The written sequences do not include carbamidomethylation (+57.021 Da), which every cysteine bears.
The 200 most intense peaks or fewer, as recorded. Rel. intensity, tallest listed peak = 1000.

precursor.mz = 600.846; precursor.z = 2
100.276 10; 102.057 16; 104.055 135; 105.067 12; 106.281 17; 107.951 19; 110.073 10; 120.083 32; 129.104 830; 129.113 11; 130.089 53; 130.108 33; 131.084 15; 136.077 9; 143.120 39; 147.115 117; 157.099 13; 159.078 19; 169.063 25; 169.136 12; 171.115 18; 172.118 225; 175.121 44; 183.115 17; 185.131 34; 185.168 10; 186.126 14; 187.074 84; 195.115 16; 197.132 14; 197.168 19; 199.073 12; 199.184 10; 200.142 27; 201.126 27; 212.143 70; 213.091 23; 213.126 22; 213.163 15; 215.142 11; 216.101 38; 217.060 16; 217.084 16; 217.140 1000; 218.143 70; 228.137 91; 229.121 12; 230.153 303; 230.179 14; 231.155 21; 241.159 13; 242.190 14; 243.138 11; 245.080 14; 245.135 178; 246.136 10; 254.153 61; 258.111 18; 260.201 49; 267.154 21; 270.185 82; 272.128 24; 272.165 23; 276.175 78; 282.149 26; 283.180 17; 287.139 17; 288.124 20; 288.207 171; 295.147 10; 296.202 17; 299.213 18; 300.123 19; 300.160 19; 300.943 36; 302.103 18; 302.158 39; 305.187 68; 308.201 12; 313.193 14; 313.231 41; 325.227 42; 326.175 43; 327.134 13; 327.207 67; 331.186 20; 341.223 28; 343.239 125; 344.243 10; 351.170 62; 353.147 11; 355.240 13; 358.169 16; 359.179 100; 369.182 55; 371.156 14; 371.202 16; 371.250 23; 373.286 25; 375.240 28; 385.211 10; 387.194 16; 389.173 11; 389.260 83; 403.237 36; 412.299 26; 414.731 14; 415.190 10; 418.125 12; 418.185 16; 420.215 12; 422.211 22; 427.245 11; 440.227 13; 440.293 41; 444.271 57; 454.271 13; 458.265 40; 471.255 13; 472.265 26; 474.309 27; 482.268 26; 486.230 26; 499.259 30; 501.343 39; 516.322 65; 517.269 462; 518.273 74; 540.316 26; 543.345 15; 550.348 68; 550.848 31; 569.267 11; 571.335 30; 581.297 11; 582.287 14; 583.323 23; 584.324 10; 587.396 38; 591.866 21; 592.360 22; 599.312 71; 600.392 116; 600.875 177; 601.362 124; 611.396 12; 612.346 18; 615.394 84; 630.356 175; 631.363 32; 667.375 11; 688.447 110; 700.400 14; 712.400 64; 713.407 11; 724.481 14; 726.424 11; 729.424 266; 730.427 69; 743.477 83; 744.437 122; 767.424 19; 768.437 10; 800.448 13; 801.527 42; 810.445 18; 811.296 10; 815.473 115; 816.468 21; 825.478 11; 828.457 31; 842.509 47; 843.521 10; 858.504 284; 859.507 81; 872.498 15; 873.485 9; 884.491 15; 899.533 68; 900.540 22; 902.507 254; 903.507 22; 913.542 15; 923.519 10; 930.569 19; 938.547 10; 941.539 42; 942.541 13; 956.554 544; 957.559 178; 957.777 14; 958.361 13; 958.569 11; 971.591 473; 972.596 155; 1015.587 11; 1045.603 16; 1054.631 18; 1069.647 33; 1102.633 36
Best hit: MIGGIVLPDSAK 99%
Elemental formula: C53H93N13O16S | Calculated mass: 1199.6584 Da | Intensity explained: 46% | Cleavages seen: 10 of 11 | Protein: Co-chaperonin GroES (groES, A0A2X0S2Z3) | Residues: 20-31 | Taxon: Brochothrix thermosphacta | Residues whose order the peaks leave open: S10-A11
Fragment assignments:
| m/z | ion |
|---|---|
| 104.06 | immonium M |
| 129.10 | y1-H2O |
| 130.09 | y1-NH3 |
| 130.11 | y1-H2O M+1 |
| 147.12 | y1 |
| 200.14 | y2-H2O |
| 201.13 | y2-NH3 |
| 217.14 | a2 |
| 218.14 | a2 M+1 |
| 228.14 | IGG internal |
| 245.14 | b2 |
| 246.14 | b2 M+1 |
| 270.19 | GIV internal |
| 300.12 | PDS internal |
| 302.16 | b3 |
| 305.19 | y3 |
| 326.18 | LPD internal |
| 327.21 | GGIV internal |
| 331.19 | a4 |
| 341.22 | IGGI internal |
| 359.18 | b4 |
| 420.22 | y4 |
| 444.27 | a5 |
| 472.27 | b5 |
| 499.26 | y5-H2O |
| 517.27 | y5 |
| 518.27 | y5 M+1 |
| 571.34 | b6 |
| 612.35 | y6-H2O |
| 630.36 | y6 |
| 631.36 | y6 M+1 |
| 712.40 | y7-NH3 |
| 713.41 | y7-NH3 M+1 |
| 729.42 | y7 |
| 730.43 | y7 M+1 |
| 825.48 | y8-NH3 |
| 842.51 | y8 |
| 899.53 | y9 |
| 900.54 | y9 M+1 |
| 938.55 | y10-H2O |
| 956.55 | y10 |
| 957.56 | y10 M+1 |
| 958.57 | y10 M+2 |
| 1069.65 | y11 |
Likely also present: TKIDLEQLIK (2+, m/z 600.87): b2 230.15, y2 260.20, b3 343.24, y3 373.29, b4 458.27, y4 501.34, b6 700.40, y6 743.48, b7 828.46, y7 858.50, b8 941.54, y8 971.59, b9 1054.63

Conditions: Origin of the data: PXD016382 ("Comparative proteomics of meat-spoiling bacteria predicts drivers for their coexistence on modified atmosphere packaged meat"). Conditions of this sample: material: bacterial cells; medium: meat simulation medium; time: exponential growth phase. The proteins underwent trypsin digestion. Measured on Q Exactive HF-X (HCD).